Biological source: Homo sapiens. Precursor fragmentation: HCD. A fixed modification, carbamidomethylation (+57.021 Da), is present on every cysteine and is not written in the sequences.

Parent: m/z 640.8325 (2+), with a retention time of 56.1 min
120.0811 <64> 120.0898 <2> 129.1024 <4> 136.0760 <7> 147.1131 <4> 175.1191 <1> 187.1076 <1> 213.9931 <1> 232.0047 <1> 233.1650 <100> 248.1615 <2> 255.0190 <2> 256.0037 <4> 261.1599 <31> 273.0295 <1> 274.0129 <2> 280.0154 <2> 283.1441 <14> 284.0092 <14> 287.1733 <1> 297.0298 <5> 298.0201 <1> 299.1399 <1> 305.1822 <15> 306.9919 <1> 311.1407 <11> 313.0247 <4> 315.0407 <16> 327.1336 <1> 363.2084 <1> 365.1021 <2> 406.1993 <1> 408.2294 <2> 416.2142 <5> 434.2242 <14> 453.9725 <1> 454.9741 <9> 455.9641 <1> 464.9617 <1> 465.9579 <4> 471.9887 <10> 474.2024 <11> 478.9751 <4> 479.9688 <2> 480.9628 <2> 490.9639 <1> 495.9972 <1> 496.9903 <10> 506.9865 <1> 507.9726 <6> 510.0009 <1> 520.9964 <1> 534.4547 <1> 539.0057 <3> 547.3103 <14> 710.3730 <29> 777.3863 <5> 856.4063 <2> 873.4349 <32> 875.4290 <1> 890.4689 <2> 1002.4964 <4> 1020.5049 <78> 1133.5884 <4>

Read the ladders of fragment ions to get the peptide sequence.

For precursor m/z 640.8325 and charge 2+: neutral mass 1279.650 Da.

Series: y; read from: C-terminus; start: water plus a proton (19.018):
y1 147.1131: +128.0953 = K
y2 248.1615: +101.0484 = T
y3 305.1822: +57.0207 = G
y4 434.2242: +129.0420 = E
y5 547.3103: +113.0861 = L/I
y6 710.3730: +163.0627 = Y
y7 873.4349: +163.0619 = Y
y8 1020.5049: +147.0700 = F
y9 1133.5884: +113.0835 = L/I
Step from the last y ion to MH+: 147.07 = F

b series, reading in from the N-terminus, initial value a proton (1.007):
b2 261.1599: +260.1526 = maybe F + L/I; order not shown
b3 408.2294: +147.0695 = F

So the match is FIFYYLEGTK, and its mass works out to 1279.649 Da. Note that the steps do not separate L from I.

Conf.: firm, 99%
Assignments:
- a2, 233.1650
- y8, 1020.5049
- imm(F), 120.0811
- y7, 873.4349
- b2, 261.1599
- y6, 710.3730
- y3, 305.1822
- y5, 547.3103
- int. FY-CO, 283.1441
- y4, 434.2242
- int. FYY, 474.2024
- int. FY, 311.1407
- imm(Y), 136.0760
- y4-H2O, 416.2142
- y1, 147.1131
- y8-H2O, 1002.4964
- y9, 1133.5884
- y1-H2O, 129.1024
- b3, 408.2294
- y2, 248.1615
- y7-NH3, 856.4063
- int. YY, 327.1336
- int. YY-CO, 299.1399
- y3-H2O, 287.1733
- int. YLE, 406.1993